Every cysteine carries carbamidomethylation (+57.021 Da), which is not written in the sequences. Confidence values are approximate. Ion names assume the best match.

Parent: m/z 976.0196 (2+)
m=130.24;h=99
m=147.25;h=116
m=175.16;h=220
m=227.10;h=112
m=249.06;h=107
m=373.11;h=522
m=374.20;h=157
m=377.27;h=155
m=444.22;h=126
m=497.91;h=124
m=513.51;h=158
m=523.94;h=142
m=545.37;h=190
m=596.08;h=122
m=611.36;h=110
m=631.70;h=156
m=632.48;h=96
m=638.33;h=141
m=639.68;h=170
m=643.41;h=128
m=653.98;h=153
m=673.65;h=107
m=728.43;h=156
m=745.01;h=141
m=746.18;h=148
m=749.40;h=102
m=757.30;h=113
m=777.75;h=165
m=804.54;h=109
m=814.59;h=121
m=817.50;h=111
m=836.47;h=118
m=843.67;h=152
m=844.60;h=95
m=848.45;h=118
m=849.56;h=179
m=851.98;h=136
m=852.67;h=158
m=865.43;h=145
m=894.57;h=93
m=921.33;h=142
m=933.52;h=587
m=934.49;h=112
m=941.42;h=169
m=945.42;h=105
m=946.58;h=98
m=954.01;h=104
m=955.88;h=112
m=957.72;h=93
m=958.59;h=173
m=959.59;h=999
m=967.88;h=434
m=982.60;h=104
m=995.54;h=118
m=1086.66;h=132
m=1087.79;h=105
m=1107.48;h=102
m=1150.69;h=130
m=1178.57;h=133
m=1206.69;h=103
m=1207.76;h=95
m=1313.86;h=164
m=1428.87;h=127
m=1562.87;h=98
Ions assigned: {"y3": 373.11, "p-NH3 2+": 967.88, "y5": 545.37, "y12": 1313.86, "y3 isotope": 374.20, "y7-NH3": 728.43, "b3": 377.27, "b7": 865.43, "b5": 638.33, "y15 2+": 851.98, "y10": 1086.66, "y4": 444.22, "b8 2+": 497.91, "b7-NH3": 848.45, "y1": 147.25, "b2": 249.06, "y10 isotope": 1087.79, "b10": 1206.69, "b9": 1107.48, "b6-NH3": 749.40, "y1-NH3": 130.24, "b10 isotope": 1207.76, "y9": 957.72}
Proposed sequence: (-17.03)-QHQFNKVELVSITAPEK
Reliability: confident, 99%
PTMs: cyclisation to pyroglutamate on the N-terminus
Theoretical neutral mass: 1950.0211 Da
Matched intensity: 35%
Source protein: Serine--tRNA ligase (serS, A9VY49)
Residues: 278-294
Protein's organism: Methylorubrum extorquens
Neutral mass: 1950.025 Da
Order not fixed by the main ion series: Q1-H2, F4-N5, K6-V7, S11-I12, P15-E16

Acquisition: Derived from Methylorubrum extorquens PA1. Recorded for this sample: strain: PA1; material: bacterial cells. The digest was prepared with trypsin. Instrument = Orbitrap Fusion; fragmentation = HCD. MS2 resolution: low (0.5 m/z tolerance).